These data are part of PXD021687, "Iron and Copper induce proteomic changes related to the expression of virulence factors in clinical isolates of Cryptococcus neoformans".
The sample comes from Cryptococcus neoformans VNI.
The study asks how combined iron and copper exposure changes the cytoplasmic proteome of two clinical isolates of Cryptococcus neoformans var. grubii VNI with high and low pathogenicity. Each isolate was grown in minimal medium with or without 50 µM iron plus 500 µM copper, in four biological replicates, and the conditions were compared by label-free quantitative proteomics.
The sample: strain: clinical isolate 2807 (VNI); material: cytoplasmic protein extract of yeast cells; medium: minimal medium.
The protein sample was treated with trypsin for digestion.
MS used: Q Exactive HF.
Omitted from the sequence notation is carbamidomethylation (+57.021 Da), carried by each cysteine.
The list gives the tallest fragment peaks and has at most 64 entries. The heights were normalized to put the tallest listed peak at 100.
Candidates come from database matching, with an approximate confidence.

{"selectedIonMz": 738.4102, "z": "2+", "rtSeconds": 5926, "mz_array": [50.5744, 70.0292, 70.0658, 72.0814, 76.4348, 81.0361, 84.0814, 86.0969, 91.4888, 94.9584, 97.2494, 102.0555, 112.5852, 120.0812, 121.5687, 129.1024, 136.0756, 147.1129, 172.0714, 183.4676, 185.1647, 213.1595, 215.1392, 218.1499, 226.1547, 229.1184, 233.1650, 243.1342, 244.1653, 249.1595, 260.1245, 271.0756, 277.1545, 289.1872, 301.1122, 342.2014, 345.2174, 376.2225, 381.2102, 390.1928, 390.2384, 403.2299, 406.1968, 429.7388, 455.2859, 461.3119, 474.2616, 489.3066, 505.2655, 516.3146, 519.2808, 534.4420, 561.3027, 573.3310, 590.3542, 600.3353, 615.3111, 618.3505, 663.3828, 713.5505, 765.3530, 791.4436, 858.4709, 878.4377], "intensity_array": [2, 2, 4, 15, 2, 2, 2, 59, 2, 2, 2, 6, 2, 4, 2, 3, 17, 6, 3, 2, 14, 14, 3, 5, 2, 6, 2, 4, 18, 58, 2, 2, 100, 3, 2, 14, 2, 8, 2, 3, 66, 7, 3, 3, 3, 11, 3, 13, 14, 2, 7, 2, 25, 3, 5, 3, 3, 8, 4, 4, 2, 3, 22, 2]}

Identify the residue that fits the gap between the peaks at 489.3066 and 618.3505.
A difference of 129.0439 is observed; it matches glutamate (E), residue mass 129.0426.

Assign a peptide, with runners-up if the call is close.
1. IYLVEPSLPGYPK (secure)

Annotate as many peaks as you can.
147.11,y1
244.17,y2
561.30,y5
381.21,y7^2+
858.47,y8
429.74,y8^2+
600.34,y11^2+
277.15,b2
390.24,b3
489.31,b4
618.35,b5
129.10,y1-18
226.15,y2-18
249.16,a2
461.31,a4
590.35,a5
185.16,internal LV-28
213.16,internal LV
229.12,internal VE
342.20,internal LVE
376.22,internal YLV
505.27,internal YLVE
615.31,internal PSLPGY
70.07,P immonium
72.08,V immonium
84.08,K-17 immonium
86.10,L/I immonium
102.06,E immonium
136.08,Y immonium

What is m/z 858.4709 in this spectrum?
m/z 858.4709 represents y8, namely the last 8 residues (PSLPGYPK), charge 1+.